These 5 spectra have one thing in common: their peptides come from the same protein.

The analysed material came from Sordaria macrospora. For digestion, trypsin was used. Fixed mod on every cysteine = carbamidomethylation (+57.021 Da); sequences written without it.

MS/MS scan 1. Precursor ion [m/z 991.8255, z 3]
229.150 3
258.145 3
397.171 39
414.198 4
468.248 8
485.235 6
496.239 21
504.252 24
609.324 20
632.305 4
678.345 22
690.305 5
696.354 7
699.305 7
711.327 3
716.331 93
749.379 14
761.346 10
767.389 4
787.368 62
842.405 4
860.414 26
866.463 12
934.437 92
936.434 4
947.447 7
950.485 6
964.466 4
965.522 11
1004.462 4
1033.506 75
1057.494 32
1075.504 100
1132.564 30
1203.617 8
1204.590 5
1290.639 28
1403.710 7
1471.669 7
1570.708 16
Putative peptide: APSTQFEVSQPPSDVISAVVFAPDNTNR
Reliability: almost certain, 99%
Alternatives: none in contention
Assignments:
258.15 → int SAV
397.17 → int PPSD
414.20 → int PSTQ
485.24 → b5
496.24 → int PPSDV
504.25 → y4
609.32 → int PPSDVI
632.31 → b6
690.31 → int PSTQFE
699.31 → y6-NH3
716.33 → y6
761.35 → b7
787.37 → y7
842.41 → b8-H2O
860.41 → b8
934.44 → y8
947.45 → b9
1033.51 → y9
1057.49 → b10-H2O
1075.50 → b10
1132.56 → y10
1203.62 → y11
1290.64 → y12
1471.67 → b14

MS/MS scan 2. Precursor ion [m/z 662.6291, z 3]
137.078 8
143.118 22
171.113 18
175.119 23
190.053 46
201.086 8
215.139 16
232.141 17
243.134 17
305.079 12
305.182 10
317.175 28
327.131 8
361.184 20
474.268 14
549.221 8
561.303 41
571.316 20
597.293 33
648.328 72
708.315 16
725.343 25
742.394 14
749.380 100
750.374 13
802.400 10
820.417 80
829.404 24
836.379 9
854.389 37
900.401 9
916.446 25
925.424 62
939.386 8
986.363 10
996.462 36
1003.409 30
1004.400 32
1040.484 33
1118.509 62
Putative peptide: AVACM[Oxidation]PNDAGYATSSIEGR
Reliability: almost certain, 99%
Alternatives: none in contention
Assignments:
143.12 → a2
171.11 → b2
175.12 → y1
215.14 → int IE-CO
232.14 → y2
243.13 → int IE
327.13 → int PND
361.18 → y3
474.27 → y4
549.22 → b5
561.30 → y5
648.33 → y6
749.38 → y7
802.40 → y8-H2O
820.42 → y8
986.36 → b10-NH3
1003.41 → b10

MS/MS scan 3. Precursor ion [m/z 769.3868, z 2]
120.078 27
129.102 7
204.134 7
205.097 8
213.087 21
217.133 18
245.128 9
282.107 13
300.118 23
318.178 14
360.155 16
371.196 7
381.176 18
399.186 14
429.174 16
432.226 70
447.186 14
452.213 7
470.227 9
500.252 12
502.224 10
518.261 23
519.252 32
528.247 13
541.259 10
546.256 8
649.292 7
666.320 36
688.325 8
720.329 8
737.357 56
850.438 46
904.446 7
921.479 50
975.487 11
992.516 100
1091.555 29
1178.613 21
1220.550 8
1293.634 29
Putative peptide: FPDSVAALAFSNNGK
Reliability: almost certain, 99%
Alternatives: none in contention
Assignments:
129.10 → y1-H2O
204.13 → y2
213.09 → int PD
217.13 → a2
245.13 → b2
282.11 → int PDS-H2O
300.12 → int PDS
318.18 → y3
360.16 → b3
399.19 → int PDSV
429.17 → b4-H2O
447.19 → b4
470.23 → int PDSVA
502.22 → y5-NH3
518.26 → a5
519.25 → y5
528.25 → b5-H2O
541.26 → int PDSVAA
546.26 → b5
649.29 → y6-NH3
666.32 → y6
688.33 → b7
720.33 → y7-NH3
737.36 → y7
850.44 → y8
904.45 → y9-NH3
921.48 → y9
975.49 → y10-NH3
992.52 → y10
1178.61 → y12
1293.63 → y13

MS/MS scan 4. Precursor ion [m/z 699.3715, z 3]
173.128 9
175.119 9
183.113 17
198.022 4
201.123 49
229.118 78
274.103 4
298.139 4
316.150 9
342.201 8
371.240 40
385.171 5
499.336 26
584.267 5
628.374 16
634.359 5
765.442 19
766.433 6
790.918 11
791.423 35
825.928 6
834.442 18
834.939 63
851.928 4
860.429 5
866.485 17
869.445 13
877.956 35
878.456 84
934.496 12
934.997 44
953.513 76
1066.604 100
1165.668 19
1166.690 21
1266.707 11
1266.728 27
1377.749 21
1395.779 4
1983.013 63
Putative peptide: IDLSSGEQTVLSTHEKPVR
Reliability: almost certain, 99%
Alternatives: none in contention
Assignments:
175.12 → y1
201.12 → a2
229.12 → b2
274.10 → int SGE
298.14 → int DLS-H2O
316.15 → int DLS
342.20 → b3
371.24 → y3
499.34 → y4
628.37 → y5
765.44 → y6
790.92 → y14++
825.93 → y15-NH3++
834.44 → y15++
866.49 → y7
869.45 → y16-NH3++
877.96 → y16++
934.50 → y17++
953.51 → y8
1066.60 → y9
1165.67 → y10
1266.71 → y11
1377.75 → y12-NH3
1983.01 → y18

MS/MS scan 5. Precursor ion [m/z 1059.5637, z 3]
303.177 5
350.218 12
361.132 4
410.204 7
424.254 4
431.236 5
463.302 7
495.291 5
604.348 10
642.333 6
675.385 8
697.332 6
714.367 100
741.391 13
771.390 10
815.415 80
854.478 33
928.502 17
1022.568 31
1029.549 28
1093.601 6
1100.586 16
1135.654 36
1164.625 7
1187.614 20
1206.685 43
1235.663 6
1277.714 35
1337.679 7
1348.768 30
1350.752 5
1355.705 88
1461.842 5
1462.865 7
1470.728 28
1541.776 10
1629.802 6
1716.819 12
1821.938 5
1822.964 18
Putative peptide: LVHIYDLPALAAALSSADPASATITPWQQR
Reliability: almost certain, 99%
Alternatives: none in contention
Assignments:
303.18 → y2
350.22 → b3
361.13 → int SSAD
424.25 → int PALAA
431.24 → y3
463.30 → b4
495.29 → int PALAAA
697.33 → y5-NH3
714.37 → y5
741.39 → b6
771.39 → y14++
815.42 → y6
854.48 → b7
928.50 → y7
1022.57 → b9
1029.55 → y8
1100.59 → y9
1135.65 → b10
1187.61 → y10
1206.69 → b11
1277.71 → b12
1337.68 → y12-H2O
1348.77 → b13
1355.71 → y12
1461.84 → b14
1470.73 → y13
1541.78 → y14

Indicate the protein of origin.
Mitotic checkpoint protein BUB3 (SMACR_04766, A0A8S9A0V2).

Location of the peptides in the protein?
APSTQFEVSQPPSDVISAVVFAPDNTNR (2-29), IDLSSGEQTVLSTHEKPVR (87-105), LVHIYDLPALAAALSSADPASATITPWQQR (164-193), AVACMPNDAGYATSSIEGR (203-221), FPDSVAALAFSNNGK (298-312).

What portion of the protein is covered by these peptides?
Out of 353 residues, 111; that is 31%.